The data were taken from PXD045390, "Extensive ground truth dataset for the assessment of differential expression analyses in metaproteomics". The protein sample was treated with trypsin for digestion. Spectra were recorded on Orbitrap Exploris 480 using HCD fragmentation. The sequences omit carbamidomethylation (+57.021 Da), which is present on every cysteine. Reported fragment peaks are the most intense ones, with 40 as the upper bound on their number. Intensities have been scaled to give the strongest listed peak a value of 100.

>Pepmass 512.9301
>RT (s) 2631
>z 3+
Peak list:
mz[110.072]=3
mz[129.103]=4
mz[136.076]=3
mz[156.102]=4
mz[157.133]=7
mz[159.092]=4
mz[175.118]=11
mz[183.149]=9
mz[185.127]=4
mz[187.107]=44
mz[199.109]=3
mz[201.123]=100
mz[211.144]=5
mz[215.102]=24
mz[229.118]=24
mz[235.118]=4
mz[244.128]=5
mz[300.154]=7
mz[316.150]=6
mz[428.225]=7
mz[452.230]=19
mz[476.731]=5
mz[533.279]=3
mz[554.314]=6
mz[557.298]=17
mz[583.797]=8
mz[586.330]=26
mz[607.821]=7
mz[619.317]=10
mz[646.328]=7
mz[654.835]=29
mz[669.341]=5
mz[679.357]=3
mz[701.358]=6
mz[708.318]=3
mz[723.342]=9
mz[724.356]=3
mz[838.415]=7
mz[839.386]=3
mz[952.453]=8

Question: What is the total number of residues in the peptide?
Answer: Its length is 14 residues.

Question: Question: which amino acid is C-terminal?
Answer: Arginine (R).

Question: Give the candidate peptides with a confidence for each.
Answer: DIAATINHDPEGKR
Estimated probability: 99%
Other candidates: none in contention

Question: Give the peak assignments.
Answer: [(110.07, "H immonium"), (157.13, "int IA-CO"), (175.12, "y1"), (185.13, "int IA"), (201.12, "a2"), (229.12, "b2"), (244.13, "int AAT"), (300.15, "b3"), (476.73, "y8²⁺"), (533.28, "y9²⁺"), (583.80, "y10²⁺"), (586.33, "y5"), (619.32, "y11²⁺"), (646.33, "y12-NH3²⁺"), (654.84, "y12²⁺"), (701.36, "y6"), (838.42, "y7"), (952.45, "y8")]

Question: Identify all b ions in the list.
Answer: b2 and b3.